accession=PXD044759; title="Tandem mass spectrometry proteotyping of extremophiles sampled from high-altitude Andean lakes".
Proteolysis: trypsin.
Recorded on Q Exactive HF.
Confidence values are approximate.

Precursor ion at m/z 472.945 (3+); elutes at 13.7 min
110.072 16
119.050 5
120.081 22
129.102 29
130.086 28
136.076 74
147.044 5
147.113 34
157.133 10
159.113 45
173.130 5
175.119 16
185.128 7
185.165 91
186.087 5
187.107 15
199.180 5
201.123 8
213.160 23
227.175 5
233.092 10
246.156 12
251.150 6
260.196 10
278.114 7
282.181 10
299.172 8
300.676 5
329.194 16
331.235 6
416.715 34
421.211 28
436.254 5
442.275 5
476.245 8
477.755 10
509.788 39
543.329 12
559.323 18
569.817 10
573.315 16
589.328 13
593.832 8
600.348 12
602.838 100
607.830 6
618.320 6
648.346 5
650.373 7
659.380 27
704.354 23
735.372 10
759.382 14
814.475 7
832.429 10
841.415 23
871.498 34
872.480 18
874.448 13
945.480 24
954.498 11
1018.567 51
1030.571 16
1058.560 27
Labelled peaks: 147.113 [y1], 260.196 [y2], 331.235 [y3], 814.475 [y7], 871.498 [y8], 436.254 [y8++], 1018.567 [y9], 509.788 [y9++], 559.323 [y10++], 602.838 [y11++], 659.380 [y12++], 213.160 [b2], 129.102 [y1-H2O], 130.086 [y1-NH3], 593.832 [y11-H2O++], 650.373 [y12-H2O++], 282.181 [b3-H2O], 185.165 [a2], 157.133 [AI-CO internal], 159.113 [SV-CO internal], 173.130 [LS-CO internal], 185.128 [AI internal], 187.107 [SV internal], 201.123 [LS internal], 120.081 [immonium F]
First choice: VLSVFGTRPEAIK
Reliability: high, 99%
Modified residues: none
Elemental formula: C65H109N17O18
Calculated monoisotopic mass: 1415.8136 Da
Matched intensity: 54%
Backbone bonds with an ion: 9 of 12
Order not shown by the fragments: T7-E10